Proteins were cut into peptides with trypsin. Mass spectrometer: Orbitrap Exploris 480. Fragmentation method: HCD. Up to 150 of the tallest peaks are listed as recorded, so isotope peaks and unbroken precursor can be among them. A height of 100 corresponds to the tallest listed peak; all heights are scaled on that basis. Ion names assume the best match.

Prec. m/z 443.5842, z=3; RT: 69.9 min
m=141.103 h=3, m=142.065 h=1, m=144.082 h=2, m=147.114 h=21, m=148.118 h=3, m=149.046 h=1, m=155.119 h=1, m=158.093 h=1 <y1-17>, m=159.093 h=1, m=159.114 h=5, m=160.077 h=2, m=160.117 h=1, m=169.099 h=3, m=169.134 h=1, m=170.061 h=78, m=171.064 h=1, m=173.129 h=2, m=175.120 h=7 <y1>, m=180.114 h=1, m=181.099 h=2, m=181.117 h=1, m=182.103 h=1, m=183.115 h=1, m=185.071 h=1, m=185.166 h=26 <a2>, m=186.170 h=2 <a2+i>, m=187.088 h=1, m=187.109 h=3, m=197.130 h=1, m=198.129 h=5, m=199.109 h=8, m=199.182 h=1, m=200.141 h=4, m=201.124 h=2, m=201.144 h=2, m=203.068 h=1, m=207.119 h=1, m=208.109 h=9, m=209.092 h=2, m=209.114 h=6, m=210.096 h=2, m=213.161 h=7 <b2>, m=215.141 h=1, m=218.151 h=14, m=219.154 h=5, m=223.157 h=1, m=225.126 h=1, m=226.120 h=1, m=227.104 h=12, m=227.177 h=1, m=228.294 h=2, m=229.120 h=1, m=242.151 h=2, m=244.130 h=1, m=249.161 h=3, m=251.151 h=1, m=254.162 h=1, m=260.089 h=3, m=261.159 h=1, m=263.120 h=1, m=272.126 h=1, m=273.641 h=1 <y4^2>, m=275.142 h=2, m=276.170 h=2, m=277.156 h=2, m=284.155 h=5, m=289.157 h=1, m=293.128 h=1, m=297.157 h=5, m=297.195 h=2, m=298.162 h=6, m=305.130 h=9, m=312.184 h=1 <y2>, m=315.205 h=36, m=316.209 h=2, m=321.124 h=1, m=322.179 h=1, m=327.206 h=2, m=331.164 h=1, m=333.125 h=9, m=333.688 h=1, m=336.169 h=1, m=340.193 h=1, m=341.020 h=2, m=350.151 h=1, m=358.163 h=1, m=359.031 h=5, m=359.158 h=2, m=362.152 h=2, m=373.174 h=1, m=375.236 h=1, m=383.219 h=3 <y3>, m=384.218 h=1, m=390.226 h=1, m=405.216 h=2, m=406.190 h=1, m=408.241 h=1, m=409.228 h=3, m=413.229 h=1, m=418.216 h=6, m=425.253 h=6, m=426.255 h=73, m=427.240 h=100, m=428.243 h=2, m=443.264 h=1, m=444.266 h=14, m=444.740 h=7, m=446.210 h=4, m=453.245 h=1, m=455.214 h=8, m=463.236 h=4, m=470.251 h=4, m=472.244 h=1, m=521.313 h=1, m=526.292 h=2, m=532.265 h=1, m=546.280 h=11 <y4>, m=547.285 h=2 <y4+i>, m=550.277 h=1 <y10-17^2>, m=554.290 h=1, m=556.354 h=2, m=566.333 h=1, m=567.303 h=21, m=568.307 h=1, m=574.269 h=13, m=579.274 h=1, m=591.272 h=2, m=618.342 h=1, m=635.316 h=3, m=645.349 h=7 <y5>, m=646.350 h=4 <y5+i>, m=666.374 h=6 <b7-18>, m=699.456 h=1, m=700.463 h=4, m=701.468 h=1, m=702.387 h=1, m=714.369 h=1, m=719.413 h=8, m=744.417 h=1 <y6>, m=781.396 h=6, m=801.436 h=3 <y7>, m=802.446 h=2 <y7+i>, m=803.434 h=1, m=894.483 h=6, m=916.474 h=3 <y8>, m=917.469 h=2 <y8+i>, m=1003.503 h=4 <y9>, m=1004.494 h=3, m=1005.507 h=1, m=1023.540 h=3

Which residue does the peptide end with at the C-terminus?
Arginine, written R.

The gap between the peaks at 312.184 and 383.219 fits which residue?
The residue matching the gap of 71.035 is alanine (A), residue mass 71.037.

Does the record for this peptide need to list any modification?
None to report.

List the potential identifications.
LVLSDGVVYAHR
Probability correct: 0.99

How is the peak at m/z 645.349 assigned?
mz=645.349; ion=y5; description=the last 5 residues (VYAHR), charge 1+

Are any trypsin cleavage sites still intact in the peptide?
Count: 0.